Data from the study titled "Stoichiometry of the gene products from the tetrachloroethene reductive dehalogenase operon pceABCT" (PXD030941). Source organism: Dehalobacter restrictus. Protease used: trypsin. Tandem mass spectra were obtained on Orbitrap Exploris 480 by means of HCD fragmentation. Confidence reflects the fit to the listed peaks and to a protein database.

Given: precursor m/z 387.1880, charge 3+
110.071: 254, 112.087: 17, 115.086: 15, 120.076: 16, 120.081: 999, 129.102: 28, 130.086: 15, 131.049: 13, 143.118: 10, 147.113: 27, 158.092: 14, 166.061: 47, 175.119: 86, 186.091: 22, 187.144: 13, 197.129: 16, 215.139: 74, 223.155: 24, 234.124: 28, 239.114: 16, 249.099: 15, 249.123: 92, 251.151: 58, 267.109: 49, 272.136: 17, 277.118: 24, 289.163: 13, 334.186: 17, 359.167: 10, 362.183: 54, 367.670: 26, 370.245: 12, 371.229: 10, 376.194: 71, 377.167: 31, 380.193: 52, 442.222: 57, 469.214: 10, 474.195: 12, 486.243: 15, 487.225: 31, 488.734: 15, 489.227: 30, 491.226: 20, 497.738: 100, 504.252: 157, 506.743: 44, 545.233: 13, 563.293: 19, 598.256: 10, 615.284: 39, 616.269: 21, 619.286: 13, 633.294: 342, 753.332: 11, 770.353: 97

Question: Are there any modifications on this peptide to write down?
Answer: No, none.

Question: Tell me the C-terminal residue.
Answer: It is arginine (R).

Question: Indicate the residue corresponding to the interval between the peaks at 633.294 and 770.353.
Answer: The peaks are 137.059 apart, matching histidine (H) with residue mass 137.059.

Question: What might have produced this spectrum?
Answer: FEIHEQSNR
Probability correct: 99%

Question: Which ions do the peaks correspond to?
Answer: 175.119 -> y1 | 289.163 -> y2 | 376.194 -> y3 | 504.252 -> y4 | 633.294 -> y5 | 770.353 -> y6 | 442.222 -> y7^2 | 506.743 -> y8^2 | 277.118 -> b2 | 158.092 -> y1-NH3 | 272.136 -> y2-NH3 | 359.167 -> y3-NH3 | 486.243 -> y4-H2O | 487.225 -> y4-NH3 | 615.284 -> y5-H2O | 616.269 -> y5-NH3 | 753.332 -> y6-NH3 | 377.167 -> y6-NH3^2 | 497.738 -> y8-H2O^2 | 249.123 -> a2 | 223.155 -> internal IH-CO | 239.114 -> internal HE-CO | 249.099 -> internal HE-H2O | 251.151 -> internal IH | 267.109 -> internal HE | 362.183 -> internal EIH-H2O | 380.193 -> internal EIH | 110.071 -> immonium H | 112.087 -> immonium R-NH3 | 120.081 -> immonium F

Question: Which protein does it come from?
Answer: Flagellar biosynthesis protein FlaG (GQ588_11680, A0A857DIU3), residues 75 to 83.